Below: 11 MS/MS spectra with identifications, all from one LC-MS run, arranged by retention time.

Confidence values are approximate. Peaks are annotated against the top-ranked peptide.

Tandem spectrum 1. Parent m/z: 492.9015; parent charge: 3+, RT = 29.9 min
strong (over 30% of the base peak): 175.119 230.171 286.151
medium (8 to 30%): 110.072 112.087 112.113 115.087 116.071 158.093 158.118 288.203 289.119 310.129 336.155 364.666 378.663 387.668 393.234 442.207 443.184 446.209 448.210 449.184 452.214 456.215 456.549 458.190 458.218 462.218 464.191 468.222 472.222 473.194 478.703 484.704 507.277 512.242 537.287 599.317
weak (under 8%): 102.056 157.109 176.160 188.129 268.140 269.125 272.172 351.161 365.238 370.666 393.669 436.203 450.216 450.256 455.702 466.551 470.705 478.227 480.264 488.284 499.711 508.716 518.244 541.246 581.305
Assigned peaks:
102.056 imm E
112.087 imm R-NH3
157.109 y1-H2O
158.093 y1-NH3
175.119 y1
230.171 whole tag
286.151 y2-H2O
365.238 a1
393.234 b1
480.264 b2
488.284 y4
Putative IDs:
1. [+229.1629]-YSTPSGEALER with a potassium ion in place of a proton (+37.956 Da) (unlocalised), 0.90
Organism: Mus musculus

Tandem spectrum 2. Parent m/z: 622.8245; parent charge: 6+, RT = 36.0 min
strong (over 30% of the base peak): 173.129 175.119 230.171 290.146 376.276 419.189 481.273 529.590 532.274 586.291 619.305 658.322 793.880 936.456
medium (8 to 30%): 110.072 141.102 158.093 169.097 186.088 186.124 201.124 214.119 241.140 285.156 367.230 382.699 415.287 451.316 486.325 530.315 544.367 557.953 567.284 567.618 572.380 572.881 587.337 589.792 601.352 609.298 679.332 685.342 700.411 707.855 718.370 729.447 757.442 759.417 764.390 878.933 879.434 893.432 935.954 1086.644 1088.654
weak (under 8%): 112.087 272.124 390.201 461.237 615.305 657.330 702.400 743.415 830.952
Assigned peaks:
110.072 imm H
112.087 imm R-NH3
141.102 internal PA-CO
158.093 y1-NH3
169.097 internal PA
173.129 internal VT-CO
175.119 y1
186.088 internal AN
186.124 internal NV-CO
201.124 internal VT
214.119 internal NV
230.171 whole tag
241.140 b3 2+
272.124 internal VGD
285.156 internal LGN
290.146 y2
367.230 b1
382.699 b6 2+
415.287 internal GK[+229.1629]
419.189 y3
481.273 b3
486.325 internal AGK[+229.1629]
529.590 b13 3+
530.315 internal GK[+229.1629]D
532.274 y4
567.284 b14 3+
567.618 b14 3+ isotope
586.291 b15 3+
587.337 internal GK[+229.1629]DG
589.792 b9 2+
601.352 internal AGK[+229.1629]D
619.305 y5
657.330 b17 3+
658.322 b10 2+
707.855 b11 2+
718.370 y6
764.390 b6
793.880 b13 2+
878.933 b15 2+
879.434 b15 2+ isotope
893.432 b7
935.954 b16 2+
936.456 b16 2+ isotope
Putative IDs:
1. [+229.1629]-HGGPADEERHVGDLGNVTAGK[+229.1629]DGVANVSIEDR via the M+2 peak, 0.98
Mods: a TMT 6/10/11-plex tag on the N-terminus and a TMT 6/10/11-plex tag on K21
Formula: C150[13C]8H255N47[15N]2O55
Share of listed intensity explained: 81%
Organism: Mus musculus

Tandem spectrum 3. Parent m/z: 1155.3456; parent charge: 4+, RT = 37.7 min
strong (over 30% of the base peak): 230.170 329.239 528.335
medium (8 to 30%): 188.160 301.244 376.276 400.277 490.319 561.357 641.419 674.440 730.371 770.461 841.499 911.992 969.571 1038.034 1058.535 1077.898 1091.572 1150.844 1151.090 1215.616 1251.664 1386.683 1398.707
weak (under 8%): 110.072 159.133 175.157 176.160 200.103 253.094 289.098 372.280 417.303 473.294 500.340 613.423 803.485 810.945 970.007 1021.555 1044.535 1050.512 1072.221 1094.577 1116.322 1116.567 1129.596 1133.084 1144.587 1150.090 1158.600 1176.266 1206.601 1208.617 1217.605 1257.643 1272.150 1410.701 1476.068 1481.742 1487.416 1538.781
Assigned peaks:
110.072 imm H
200.103 internal AQ
230.170 whole tag
253.094 internal HD
289.098 internal QC[+57.0215]
301.244 a1
329.239 b1
372.280 a2
376.276 y1
400.277 b2
473.294 y2-NH3
490.319 y2
500.340 a3
528.335 b3
561.357 y3
613.423 a4
641.419 b4
674.440 y4
730.371 internal PC[+57.0215]K[+229.1629]D
770.461 b5
803.485 y5
810.945 y10 2+
841.499 b6
911.992 y12 2+
1038.034 y14 2+
1058.535 b14 2+
1077.898 y22 3+
1091.572 y7
1094.577 y15 2+
1129.596 b8
1150.090 y16-NH3 2+
1150.844 p-NH3 4+
1151.090 p-NH3 4+ isotope
1158.600 y16 2+
1176.266 b25 3+
1206.601 y8
1215.616 b17 2+
1251.664 y18 2+
1257.643 b9
1272.150 b18 2+
1386.683 b10
Putative IDs:
1. [+229.1629]-VAQLEAQC[+57.0215]QEPC[+57.0215]K[+229.1629]DSVQIHDTTGK[+229.1629]DC[+57.0215]QEIANK[+229.1629] via the M+1 peak, 0.99
Mods: a TMT 6/10/11-plex tag on the N-terminus, carbamidomethylation on C8, carbamidomethylation on C12, a TMT 6/10/11-plex tag on K13, a TMT 6/10/11-plex tag on K24, carbamidomethylation on C26 and a TMT 6/10/11-plex tag on K32
Formula: C182[13C]16H326N50[15N]4O65S3
Share of listed intensity explained: 83%
Organism: Mus musculus

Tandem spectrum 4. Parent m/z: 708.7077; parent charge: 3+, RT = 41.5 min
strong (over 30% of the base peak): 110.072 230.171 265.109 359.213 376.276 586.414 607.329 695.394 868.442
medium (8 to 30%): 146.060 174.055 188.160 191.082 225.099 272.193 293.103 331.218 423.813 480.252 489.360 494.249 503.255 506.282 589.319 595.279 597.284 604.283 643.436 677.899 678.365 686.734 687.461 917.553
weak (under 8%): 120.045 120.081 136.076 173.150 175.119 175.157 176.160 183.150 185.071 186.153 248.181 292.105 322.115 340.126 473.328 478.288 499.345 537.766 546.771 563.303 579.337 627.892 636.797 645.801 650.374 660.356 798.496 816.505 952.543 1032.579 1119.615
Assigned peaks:
110.072 imm H
120.081 imm F
225.099 internal HS
230.171 whole tag
322.115 internal HSD-H2O
331.218 a1
340.126 internal HSD
359.213 b1
376.276 y1
478.288 a2
489.360 y2
494.249 b6-H2O 2+
503.255 b6 2+
506.282 b2
537.766 b7-H2O 2+
546.771 b7 2+
579.337 a3
586.414 y3
589.319 b3-H2O
595.279 b8-H2O 2+
604.283 b8 2+
607.329 b3
645.801 b9-H2O 2+
650.374 a4
660.356 b4-H2O
678.365 b4
687.461 y4
798.496 y5-H2O
816.505 y5
868.442 b5
917.553 y6
1032.579 y7
1119.615 y8
Putative IDs:
1. [+229.1629]-EFTAW[+3.9949]HSDTETPLK[+229.1629], 0.90
Mods: a TMT 6/10/11-plex tag on the N-terminus, oxidation to kynurenine on W5 and a TMT 6/10/11-plex tag on K14
Formula: C90[13C]8H148N20[15N]2O30
Share of listed intensity explained: 67%
Organism: Mus musculus

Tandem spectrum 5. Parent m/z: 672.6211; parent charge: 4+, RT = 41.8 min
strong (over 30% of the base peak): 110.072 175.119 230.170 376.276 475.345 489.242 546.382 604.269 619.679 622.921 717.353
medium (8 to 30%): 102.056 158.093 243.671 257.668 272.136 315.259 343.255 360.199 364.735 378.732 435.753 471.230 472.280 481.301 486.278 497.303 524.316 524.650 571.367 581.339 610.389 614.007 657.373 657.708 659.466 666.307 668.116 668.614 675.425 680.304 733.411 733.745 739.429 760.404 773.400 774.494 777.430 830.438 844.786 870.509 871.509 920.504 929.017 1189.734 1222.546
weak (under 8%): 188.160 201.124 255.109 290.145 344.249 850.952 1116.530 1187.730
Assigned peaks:
102.056 imm E
158.093 y1-NH3
175.119 y1
230.170 whole tag
257.668 b2 2+
272.136 y2-NH3
360.199 y3
378.732 b4 2+
435.753 b5 2+
471.230 y4-H2O
481.301 b8 3+
486.278 b6 2+
489.242 y4
497.303 b2-NH3
524.316 b9 3+
524.650 b9 3+ isotope
581.339 b11 3+
604.269 y5
610.389 b3-NH3
619.679 b12 3+
657.373 b13 3+
657.708 b13 3+ isotope
668.116 p-NH3 4+
717.353 y6
733.411 b15 3+
733.745 b15 3+ isotope
739.429 b4-NH3
830.438 y7
871.509 b11 2+
920.504 b12-NH3 2+
929.017 b12 2+
1116.530 y10
Putative IDs:
1. [+229.1629]-RQIENTLK[+229.1629]EGNDILDEANR via the M+1 peak, 0.99
Mods: a TMT 6/10/11-plex tag on the N-terminus and a TMT 6/10/11-plex tag on K8
Formula: C107[13C]8H194N32[15N]2O39
Share of listed intensity explained: 54%
Organism: Mus musculus

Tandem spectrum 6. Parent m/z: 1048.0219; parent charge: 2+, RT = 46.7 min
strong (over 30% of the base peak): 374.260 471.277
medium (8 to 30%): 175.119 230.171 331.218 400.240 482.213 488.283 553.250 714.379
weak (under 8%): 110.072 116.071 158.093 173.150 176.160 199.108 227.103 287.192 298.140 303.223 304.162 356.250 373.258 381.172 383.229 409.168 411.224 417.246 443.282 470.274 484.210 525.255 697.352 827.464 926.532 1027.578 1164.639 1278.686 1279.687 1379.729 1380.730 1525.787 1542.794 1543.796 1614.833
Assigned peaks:
110.072 imm H
158.093 y1-NH3
175.119 y1
230.171 whole tag
298.140 internal PEA
303.223 a1
304.162 y2
331.218 b1
411.224 internal LPEA
417.246 y3
470.274 y4-H2O
482.213 b2
488.283 y4
525.255 a3
553.250 b3
697.352 y6-NH3
714.379 y6
827.464 y7
926.532 y8
1027.578 y9
1164.639 y10
1278.686 y11
1279.687 y11 isotope
1379.729 y12
1380.730 y12 isotope
1542.794 y13
1543.796 y13 isotope
Putative IDs:
1. [+229.1629]-TC[+47.9847]AYTNHTVLPEALER, 0.90
Mods: a TMT 6/10/11-plex tag on the N-terminus and trioxidation on C2
Formula: C86[13C]4H144N23[15N]O31S
Share of listed intensity explained: 42%

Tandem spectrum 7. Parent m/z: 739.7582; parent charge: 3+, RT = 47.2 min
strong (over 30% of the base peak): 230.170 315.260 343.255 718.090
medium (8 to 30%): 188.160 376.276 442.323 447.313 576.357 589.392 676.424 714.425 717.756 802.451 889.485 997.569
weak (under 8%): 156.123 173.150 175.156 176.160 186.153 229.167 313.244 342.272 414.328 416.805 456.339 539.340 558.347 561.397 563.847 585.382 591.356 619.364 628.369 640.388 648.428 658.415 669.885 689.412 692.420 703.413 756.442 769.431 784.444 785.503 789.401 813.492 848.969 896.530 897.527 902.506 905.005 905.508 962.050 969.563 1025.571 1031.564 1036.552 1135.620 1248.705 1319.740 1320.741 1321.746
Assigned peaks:
230.170 whole tag
315.260 a1
343.255 b1
376.276 y1
456.339 b2
539.340 y2
563.847 y5 2+
585.382 b3
619.364 y6-H2O 2+
628.369 y6 2+
640.388 y3
714.425 b4
717.756 p-CH4SO 3+
718.090 p-CH4SO 3+ isotope
769.431 y4
785.503 a5
813.492 b5
896.530 b6-CH4SO
897.527 b6-CH4SO isotope
1025.571 b7-CH4SO
Putative IDs:
1. [+229.1629]-ILEEVM[+15.9949]EK[+229.1629]ETYK[+229.1629] via the M+2 peak, 0.99
Mods: a TMT 6/10/11-plex tag on the N-terminus, oxidation on M6, a TMT 6/10/11-plex tag on K8 and a TMT 6/10/11-plex tag on K12
Formula: C91[13C]12H170N17[15N]3O30S
Share of listed intensity explained: 58%
Organism: Mus musculus

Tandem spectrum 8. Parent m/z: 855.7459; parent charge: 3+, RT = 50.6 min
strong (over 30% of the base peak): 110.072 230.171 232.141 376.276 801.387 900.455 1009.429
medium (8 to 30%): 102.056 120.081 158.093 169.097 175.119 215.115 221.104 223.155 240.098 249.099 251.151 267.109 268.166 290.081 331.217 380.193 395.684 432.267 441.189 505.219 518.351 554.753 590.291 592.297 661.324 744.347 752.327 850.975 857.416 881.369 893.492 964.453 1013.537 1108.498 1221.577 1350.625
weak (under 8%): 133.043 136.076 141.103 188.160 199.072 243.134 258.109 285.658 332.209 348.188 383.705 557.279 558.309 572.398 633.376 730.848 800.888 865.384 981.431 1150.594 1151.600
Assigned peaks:
102.056 imm E
110.072 imm H
133.043 imm C(cam)
158.093 y1-NH3
175.119 y1
215.115 y2-NH3
223.155 internal HL-CO
230.171 whole tag
232.141 y2
240.098 internal EQ-H2O
243.134 internal LE
249.099 internal EH-H2O
251.151 internal HL
258.109 internal EQ
267.109 internal EH
290.081 internal C[+57.0215]E
331.217 b1
380.193 internal LEH
395.684 y8-H2O 2+
432.267 b2
590.291 y6
592.297 b3
661.324 y7
744.347 b10 2+
752.327 b4
800.888 b11 2+
801.387 y9-CH4SO
865.384 y9
881.369 b5
900.455 y10-CH4SO
964.453 y10
981.431 a6
1009.429 b6
1013.537 y11-CH4SO
1108.498 b7
1150.594 y12-CH4SO
1151.600 y12-CH4SO isotope
1221.577 b8
1350.625 b9
Putative IDs:
1. [+229.1629]-TTC[+57.0215]C[+57.0215]EQVLEHLVGM[+15.9949]AGSVDGR via the M+1 peak, 0.99
Mods: a TMT 6/10/11-plex tag on the N-terminus, carbamidomethylation on C3, carbamidomethylation on C4 and oxidation on M14
Formula: C101[13C]4H175N30[15N]O37S3
Share of listed intensity explained: 75%
Organism: Mus musculus

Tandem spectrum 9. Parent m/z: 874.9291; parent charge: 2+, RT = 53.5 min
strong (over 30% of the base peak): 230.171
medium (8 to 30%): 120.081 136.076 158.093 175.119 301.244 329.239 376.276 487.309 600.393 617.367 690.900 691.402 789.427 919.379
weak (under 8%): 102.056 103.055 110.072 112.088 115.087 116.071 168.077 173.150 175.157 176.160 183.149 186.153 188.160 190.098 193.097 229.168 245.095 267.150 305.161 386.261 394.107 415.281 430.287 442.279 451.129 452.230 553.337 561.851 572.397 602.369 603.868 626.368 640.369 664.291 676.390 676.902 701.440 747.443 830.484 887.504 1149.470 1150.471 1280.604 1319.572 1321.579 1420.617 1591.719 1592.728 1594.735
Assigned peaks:
102.056 imm E
110.072 imm H
112.088 imm R-NH3
120.081 imm F
136.076 imm Y
158.093 y1-NH3
175.119 y1
230.171 whole tag
301.244 a1
305.161 y2-NH3
329.239 b1
430.287 b2
487.309 b3
572.397 a4
600.393 b4
701.440 b5
830.484 b6
887.504 b7
1319.572 y11
1420.617 y12
Putative IDs:
1. [+229.1629]-VTGLTEGHSYEFR and an aluminium ion in place of three protons (+23.958 Da), position not fixed by the fragments, 0.90
Organism: Mus musculus

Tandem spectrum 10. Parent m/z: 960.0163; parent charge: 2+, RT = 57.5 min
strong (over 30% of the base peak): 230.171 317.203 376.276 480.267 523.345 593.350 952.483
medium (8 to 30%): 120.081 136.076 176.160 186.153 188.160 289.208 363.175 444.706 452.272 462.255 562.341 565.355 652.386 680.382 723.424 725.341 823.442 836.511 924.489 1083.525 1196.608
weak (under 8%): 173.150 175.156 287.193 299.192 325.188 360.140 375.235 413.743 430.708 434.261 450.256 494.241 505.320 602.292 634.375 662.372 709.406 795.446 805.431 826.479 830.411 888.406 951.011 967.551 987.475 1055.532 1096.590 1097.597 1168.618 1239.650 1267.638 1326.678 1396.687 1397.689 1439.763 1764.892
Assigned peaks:
120.081 imm F
136.076 imm Y
230.171 whole tag
289.208 a1
317.203 b1
360.140 internal SE[+14.0157]E
376.276 y1
452.272 a2
462.255 b2-H2O
480.267 b2
523.345 y2
565.355 a3
593.350 b3
634.375 y3-H2O
652.386 y3
662.372 b4-H2O
680.382 b4
723.424 y4
795.446 a5
805.431 b5-H2O
823.442 b5
836.511 y5
924.489 a6
951.011 p-H2O 2+
952.483 b6
967.551 y6
1055.532 a7
1083.525 b7
1096.590 y7
1097.597 y7 isotope
1168.618 a8
1196.608 b8
1239.650 y8
1267.638 b9
1326.678 y9
1396.687 b10
1397.689 b10 isotope
1439.763 y10
Putative IDs:
1. [+229.1629]-SYLSE[+14.0157]EMIAEFK[+229.1629], 0.90
Mods: a TMT 6/10/11-plex tag on the N-terminus, methylation on E5 and a TMT 6/10/11-plex tag on K12
Formula: C82[13C]8H141N15[15N]2O26S
Share of listed intensity explained: 81%
Organism: Mus musculus

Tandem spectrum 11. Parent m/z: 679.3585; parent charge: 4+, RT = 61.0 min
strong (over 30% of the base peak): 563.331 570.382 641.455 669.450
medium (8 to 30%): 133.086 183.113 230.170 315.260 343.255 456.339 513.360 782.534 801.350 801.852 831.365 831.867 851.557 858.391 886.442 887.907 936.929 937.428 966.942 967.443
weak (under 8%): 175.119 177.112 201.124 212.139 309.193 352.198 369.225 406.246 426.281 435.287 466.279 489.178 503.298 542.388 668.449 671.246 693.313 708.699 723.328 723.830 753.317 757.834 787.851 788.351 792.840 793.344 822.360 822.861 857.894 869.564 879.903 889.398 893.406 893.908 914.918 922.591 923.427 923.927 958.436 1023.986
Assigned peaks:
175.119 y1
183.113 internal IS-H2O
201.124 internal IS
230.170 whole tag
315.260 a1
343.255 b1
352.198 y3-NH3
369.225 y3
456.339 b2
466.279 y4
513.360 b3
542.388 a4
563.331 y5
570.382 b4
641.455 a5
669.450 b5
723.328 y13 2+
723.830 y13 2+ isotope
782.534 b6
787.851 y14 2+
788.351 y14 2+ isotope
822.360 y15-H2O 2+
822.861 y15-H2O 2+ isotope
831.365 y15 2+
831.867 y15 2+ isotope
851.557 b7-H2O
869.564 b7
887.907 y16 2+
914.918 y17-NH3 2+
922.591 b8-H2O
923.427 y17 2+
923.927 y17 2+ isotope
958.436 y18-NH3 2+
966.942 y18 2+
967.443 y18 2+ isotope
Putative IDs:
1. [+229.1629]-ILGGVISAISEAAAQYNPEPPPPR plus a calcium ion in place of two protons (+37.947 Da), site not determined, 0.90
Organism: Mus musculus

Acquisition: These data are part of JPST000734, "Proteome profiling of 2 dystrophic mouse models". Biological source: Mus musculus. Sample details: strain: C57BL/6 background; material: tibialis anterior muscle; health: mixed: healthy and Duchenne muscular dystrophy models; time: 16 weeks of age; multiplexed genotypes: wild type, mdx, mdx52 (3 mice each); fraction: IEF fraction 54. The proteins underwent trypsin digestion. How were the spectra acquired? On Q Exactive, using HCD.